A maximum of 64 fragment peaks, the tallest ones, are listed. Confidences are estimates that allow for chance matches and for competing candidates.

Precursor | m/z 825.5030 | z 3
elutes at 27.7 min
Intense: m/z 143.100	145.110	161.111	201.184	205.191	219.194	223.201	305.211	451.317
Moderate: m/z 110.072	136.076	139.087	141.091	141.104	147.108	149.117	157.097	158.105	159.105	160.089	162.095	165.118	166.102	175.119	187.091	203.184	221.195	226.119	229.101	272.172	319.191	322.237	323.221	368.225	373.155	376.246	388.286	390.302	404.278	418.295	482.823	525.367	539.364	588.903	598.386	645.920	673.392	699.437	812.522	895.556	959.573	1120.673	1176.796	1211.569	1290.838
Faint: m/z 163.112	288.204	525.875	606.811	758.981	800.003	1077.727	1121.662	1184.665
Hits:
1. [iTRAQ8plex]-LK[iTRAQ8plex]NIVNPQM[Oxidation]ITFK[iTRAQ8plex], probability 0.99
Formula: C92[13C]21H192N27[15N]3O28S
Calculated monoisotopic mass: 2473.4859 Da
Mass error: +0.5 ppm
Bonds covered: 10 of 12
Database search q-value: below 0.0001
Taxon: Acanthochromis polyacanthus
Order taken from the database: K2-N3, P7-Q8
Peak assignments: 451.317 (y1), 305.211 (cleaved tag), 645.920 (b6 2+), 418.295 (b1), 482.823 (b3 2+), 699.437 (y3), 539.364 (b4 2+), 598.386 (y2), 1290.838 (b6), 588.903 (b5 2+), 812.522 (y4), 373.155 (internal-PQM[Oxidation]), 1120.673 (y7-CH4SO), 895.556 (y5-CH4SO), 1176.796 (b5), 959.573 (y5), 390.302 (a1), 1184.665 (y7), 1077.727 (b4)

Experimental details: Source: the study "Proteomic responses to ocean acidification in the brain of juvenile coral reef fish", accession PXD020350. Organism of origin: Acanthochromis polyacanthus. Sample conditions: material: whole brain; time: juvenile, 5 weeks old; extract: protein, tryptic peptides, SCX fractionated; mixed channels: control and elevated CO2 (short-term, long-term, inter-generational) for sensitive and tolerant parental phenotypes. Proteins were cut into peptides with trypsin. Data were collected on Q Exactive HF.